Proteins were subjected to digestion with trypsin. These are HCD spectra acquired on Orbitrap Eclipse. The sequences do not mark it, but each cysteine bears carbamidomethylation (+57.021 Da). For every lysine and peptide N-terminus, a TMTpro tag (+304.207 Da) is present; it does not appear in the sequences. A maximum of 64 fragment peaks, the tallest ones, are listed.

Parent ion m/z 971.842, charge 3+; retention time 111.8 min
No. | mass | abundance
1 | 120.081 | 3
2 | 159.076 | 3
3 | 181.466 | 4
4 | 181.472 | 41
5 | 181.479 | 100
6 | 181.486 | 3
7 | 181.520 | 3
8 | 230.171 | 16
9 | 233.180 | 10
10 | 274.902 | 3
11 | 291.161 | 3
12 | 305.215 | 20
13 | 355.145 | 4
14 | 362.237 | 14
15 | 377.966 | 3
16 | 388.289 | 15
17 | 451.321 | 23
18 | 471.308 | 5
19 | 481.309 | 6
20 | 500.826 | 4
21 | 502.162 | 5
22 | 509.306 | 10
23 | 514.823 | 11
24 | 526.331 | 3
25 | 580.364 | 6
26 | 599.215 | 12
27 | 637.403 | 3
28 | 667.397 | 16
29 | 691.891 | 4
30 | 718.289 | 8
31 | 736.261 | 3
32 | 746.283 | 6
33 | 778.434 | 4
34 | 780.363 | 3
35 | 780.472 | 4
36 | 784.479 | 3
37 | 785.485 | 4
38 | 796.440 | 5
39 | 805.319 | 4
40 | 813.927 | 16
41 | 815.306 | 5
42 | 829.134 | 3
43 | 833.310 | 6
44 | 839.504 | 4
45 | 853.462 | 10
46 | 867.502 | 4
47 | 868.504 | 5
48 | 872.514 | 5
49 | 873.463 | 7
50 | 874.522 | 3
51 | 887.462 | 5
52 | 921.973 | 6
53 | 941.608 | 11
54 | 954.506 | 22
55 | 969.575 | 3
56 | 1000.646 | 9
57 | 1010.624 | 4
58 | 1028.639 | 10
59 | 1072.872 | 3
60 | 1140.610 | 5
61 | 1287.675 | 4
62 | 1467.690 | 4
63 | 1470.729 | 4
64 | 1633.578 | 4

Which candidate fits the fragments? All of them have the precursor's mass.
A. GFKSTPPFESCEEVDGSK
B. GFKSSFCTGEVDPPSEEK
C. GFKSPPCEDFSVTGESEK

Option C. Counting the matched b and y ions gives 7 for A, 9 for B and 17 for C.

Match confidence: high
Interpreted peaks:
- y1, 451.321
- y6, 954.506
- intact tag, 305.215
- y3, 667.397
- b9²⁺, 813.927
- b1, 362.237
- internal PPCED, 599.215
- b4²⁺, 514.823
- b3, 941.608
- b4, 1028.639
- b2, 509.306
- y5, 853.462
- a4, 1000.646
- y2, 580.364
- a2, 481.309
- internal PPCEDF, 746.283
- b11-H2O²⁺, 921.973
- y8, 1140.610
- y4, 796.440
- internal PCED, 502.162
- b3²⁺, 471.308
- b10²⁺, 887.462
- b7²⁺, 691.891
- b4-H2O, 1010.624
- internal PPC, 355.145
- y9, 1287.675
- y4-H2O, 778.434
- immonium F, 120.081
- internal PCEDFS, 736.261